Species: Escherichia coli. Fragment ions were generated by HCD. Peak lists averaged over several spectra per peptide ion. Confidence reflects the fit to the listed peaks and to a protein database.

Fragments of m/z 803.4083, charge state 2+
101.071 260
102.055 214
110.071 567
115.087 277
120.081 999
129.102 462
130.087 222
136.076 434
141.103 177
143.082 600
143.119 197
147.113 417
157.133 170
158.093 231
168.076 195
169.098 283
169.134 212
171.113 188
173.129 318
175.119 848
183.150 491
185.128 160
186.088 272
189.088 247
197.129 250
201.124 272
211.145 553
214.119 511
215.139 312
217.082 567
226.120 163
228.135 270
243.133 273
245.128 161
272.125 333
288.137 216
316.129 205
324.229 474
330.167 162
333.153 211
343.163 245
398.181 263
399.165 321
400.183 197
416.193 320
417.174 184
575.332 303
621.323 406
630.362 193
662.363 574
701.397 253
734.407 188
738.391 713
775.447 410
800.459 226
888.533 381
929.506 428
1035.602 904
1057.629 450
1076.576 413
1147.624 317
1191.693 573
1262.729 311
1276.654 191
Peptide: C(pyrocam)AEAGVFLISPFVGR
Confidence: very strong, 99%
Other possibilities: none close
Modified residues: cyclised carbamidomethylation on C1; Calculated mass: 1604.8021 Da; Bond coverage: 8 of 14; Order taken from the database: C1-E3, G5-V6, P11-G14
Peak annotations: 102.055 -> immonium E | 120.081 -> immonium F | 158.093 -> y1-NH3+ | 175.119 -> y1+ | 228.135 -> internal AGV | 272.125 -> internal AEA | 575.332 -> y5+ | 662.363 -> y6+ | 775.447 -> y7+ | 888.533 -> y8+ | 1035.602 -> y9+ | 1191.693 -> y11+ | 1262.729 -> y12+
Another precursor seems to contribute: SELEAFEVALENVR (2+, m/z 803.41): 217.082 -> b2+ | 330.167 -> b3+ | 630.362 -> y5+ | 701.397 -> y6+ | 800.459 -> y7+ | 929.506 -> y8+ | 1076.576 -> y9+ | 1147.624 -> y10+ | 1276.654 -> y11+